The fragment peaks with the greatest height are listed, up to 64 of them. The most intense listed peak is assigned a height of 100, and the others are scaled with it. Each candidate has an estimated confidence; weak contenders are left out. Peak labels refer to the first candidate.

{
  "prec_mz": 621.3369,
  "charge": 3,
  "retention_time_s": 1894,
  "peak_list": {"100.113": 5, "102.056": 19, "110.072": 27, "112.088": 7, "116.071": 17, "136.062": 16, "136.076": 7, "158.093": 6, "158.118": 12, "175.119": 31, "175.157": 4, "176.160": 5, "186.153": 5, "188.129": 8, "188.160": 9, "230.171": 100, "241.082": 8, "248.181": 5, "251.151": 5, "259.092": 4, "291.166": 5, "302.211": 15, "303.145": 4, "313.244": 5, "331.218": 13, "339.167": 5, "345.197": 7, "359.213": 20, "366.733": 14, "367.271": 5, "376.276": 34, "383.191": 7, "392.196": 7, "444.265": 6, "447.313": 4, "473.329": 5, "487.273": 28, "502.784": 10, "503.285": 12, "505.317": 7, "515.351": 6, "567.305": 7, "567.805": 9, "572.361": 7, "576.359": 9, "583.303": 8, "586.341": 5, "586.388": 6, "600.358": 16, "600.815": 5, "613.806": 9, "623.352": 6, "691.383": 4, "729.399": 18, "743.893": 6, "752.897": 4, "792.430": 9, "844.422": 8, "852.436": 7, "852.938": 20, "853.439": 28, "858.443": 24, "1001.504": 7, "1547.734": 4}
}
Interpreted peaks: 102.056: E immonium; 112.088: R-NH3 immonium; 158.093: y1-NH3; 175.119: y1; 230.171: whole tag; 302.211: y3++; 331.218: a1; 359.213: b1; 366.733: y4++; 487.273: b2; 502.784: y6++; 503.285: y6++ isotope; 515.351: y2-NH3; 567.305: y7++; 567.805: y7++ isotope; 572.361: a3; 586.388: y3-NH3; 600.358: b3; 729.399: b4; 858.443: b5; 1001.504: b6
First choice: [TMT6plex]-EQLEEE[Methyl]EEAK[TMT6plex]R
Match confidence: 75%
Also possible: [TMT6plex]-EQLEEEE[Methyl]EAK[TMT6plex]R, 10%
Organism: Mus musculus; Precursor neutral mass: 1860.989 Da

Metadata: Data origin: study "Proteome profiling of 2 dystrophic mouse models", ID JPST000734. The sample under study is from Mus musculus. Cleavage enzyme: trypsin. The instrument was Q Exactive, and the fragmentation method was HCD.